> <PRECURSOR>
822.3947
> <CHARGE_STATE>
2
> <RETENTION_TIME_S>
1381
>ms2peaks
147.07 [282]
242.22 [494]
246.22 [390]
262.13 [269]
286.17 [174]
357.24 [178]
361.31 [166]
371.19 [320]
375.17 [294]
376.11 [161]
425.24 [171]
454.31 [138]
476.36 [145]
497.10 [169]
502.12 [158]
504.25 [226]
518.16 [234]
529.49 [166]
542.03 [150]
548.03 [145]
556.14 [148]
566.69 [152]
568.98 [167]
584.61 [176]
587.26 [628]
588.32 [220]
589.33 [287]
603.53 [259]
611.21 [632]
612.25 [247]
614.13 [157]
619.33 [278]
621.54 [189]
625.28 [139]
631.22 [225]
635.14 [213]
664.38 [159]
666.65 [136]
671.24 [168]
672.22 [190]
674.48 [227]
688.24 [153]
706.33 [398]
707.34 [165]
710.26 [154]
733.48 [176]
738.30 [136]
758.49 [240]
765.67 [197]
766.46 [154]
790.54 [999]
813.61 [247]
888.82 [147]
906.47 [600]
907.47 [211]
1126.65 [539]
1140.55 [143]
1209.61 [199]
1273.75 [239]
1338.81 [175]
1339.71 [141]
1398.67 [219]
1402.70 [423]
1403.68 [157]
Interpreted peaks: {"y1 +K": 147.07, "y2 +V": 246.22, "y3 +E": 375.17, "y4 +E": 504.25, "y5 +D": 619.33, "y6 +S": 706.33, "y8 +SL": 906.47, "y10 +GY": 1126.65, "y11 +M(+15.99)": 1273.75, "y12 +E": 1402.70, "b2 +LK": 242.22, "b3 +E": 371.19, "b4 +M(+15.99)": 518.16, "b6 +GY": 738.30, "b10": 1140.55, "b12 +EE": 1398.67, "y3-H2O": 357.24, "a6": 710.26, "precursor-H2O²⁺": 813.61, "y6+i": 707.34, "y8+i": 907.47, "y12+i": 1403.68}
Best match: LKEM(+15.99)GYSLSDEEVK
Assignment confidence: very high
Monoisotopic mass: 1642.7760 Da
Explained intensity: 40%
Bond coverage: 10 of 13
Source protein: 2-isopropylmalate synthase (leuA, B8I1T7)
Protein positions: 341-354
Protein's organism: Ruminiclostridium cellulolyticum

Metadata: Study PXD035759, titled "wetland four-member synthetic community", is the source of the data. Sample conditions: organism: Ruminiclostridium cellulolyticum + Desulfovibrio vulgaris + Methanospirillum hungatei + Methanosaeta concilii; strain: H10 + Hildenborough + JF-1 + GP6; material: cells (quad-culture cell pellet); medium: modified VM medium with 10 g/L cellulose. The sample was digested using trypsin. Measured on LTQ Orbitrap Elite (HCD). MS2 resolution: low (0.5 m/z tolerance).